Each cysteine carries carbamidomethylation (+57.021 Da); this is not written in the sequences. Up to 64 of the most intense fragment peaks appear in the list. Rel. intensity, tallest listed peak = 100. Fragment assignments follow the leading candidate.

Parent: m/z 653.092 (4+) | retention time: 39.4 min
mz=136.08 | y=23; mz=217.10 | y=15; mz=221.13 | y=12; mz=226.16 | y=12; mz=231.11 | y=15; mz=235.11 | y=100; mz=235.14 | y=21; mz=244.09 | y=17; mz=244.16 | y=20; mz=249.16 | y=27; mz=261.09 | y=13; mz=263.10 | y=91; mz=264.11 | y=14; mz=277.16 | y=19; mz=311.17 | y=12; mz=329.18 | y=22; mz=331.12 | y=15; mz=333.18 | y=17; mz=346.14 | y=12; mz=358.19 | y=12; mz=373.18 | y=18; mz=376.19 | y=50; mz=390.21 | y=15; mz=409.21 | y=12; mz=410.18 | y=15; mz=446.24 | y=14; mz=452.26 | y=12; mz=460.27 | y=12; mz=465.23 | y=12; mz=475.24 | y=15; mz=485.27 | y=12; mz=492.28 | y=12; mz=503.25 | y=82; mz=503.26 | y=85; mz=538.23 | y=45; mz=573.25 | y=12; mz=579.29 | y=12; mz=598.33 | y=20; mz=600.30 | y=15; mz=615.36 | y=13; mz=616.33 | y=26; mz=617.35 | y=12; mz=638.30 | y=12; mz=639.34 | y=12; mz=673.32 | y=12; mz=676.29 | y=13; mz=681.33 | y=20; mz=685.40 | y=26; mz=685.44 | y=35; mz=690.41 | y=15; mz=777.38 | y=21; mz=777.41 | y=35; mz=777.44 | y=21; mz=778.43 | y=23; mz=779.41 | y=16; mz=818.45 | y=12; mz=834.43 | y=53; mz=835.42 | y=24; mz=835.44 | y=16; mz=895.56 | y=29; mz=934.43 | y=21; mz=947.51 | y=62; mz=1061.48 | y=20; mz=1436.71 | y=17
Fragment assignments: 244.16 (y2), 777.41 (y7), 834.43 (y8), 947.51 (y9), 263.10 (b2), 376.19 (b3), 638.30 (b5), 409.21 (y8-NH3^2), 235.11 (a2), 136.08 (Imm-Y)
Peptide matches:
1. DFIYVSQDPKDQLLLGPTYATPK - 90%
Modified residues: none
Theoretical neutral mass: 2608.3425 Da
Explained intensity: 30%
Bond coverage: 7 of 22
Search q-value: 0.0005
Species: Mus musculus
Stretches of unproven order: D1-F2, Y4-V5, S6-L14, P17-T21, P22-K23

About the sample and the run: Source organism: Mus musculus. The protease here was trypsin. The mass spectrometer was TripleTOF 5600.